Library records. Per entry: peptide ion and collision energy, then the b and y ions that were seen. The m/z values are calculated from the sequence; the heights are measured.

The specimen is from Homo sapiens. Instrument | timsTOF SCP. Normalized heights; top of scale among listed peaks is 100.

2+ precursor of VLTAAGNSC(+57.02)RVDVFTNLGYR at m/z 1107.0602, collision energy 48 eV
* 213.1598, 65 [b2]
* 314.2074, 100 [b3]
* 385.2445, 46 [b4]
* 513.3031, 40 [b6]
* 622.3307, 71 [y5]
* 969.5153, 57 [y8]

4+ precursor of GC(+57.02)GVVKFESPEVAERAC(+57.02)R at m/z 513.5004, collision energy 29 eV
* 275.0808, 21 [b3]
* 281.6476, 38 [y4²⁺]
* 335.1496, 12 [y2]
* 346.1689, 28 [y5²⁺]
* 374.1493, 27 [b4]
* 406.1867, 16 [y3]
* 431.2216, 42 [y7²⁺]
* 482.7315, 21 [b9²⁺]
* 495.7429, 52 [y8²⁺]
* 544.2693, 36 [y9²⁺]
* 562.2878, 21 [y4]
* 587.7853, 44 [y10²⁺]
* 601.3126, 44 [b6]
* 652.3066, 42 [y11²⁺]
* 680.8319, 26 [b13²⁺]
* 691.3304, 26 [y5]
* 725.8408, 100 [y12²⁺]
* 745.3532, 37 [b14²⁺]
* 789.8883, 29 [y13²⁺]
* 839.4225, 18 [y14²⁺]

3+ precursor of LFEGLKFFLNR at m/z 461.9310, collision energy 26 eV
* 412.7425, 100 [y6²⁺]
* 497.7953, 98 [y8²⁺]
* 549.3143, 42 [y4]
* 635.8508, 78 [y10²⁺]
* 696.3828, 34 [y5]
* 824.4777, 88 [y6]
* 994.5833, 33 [y8]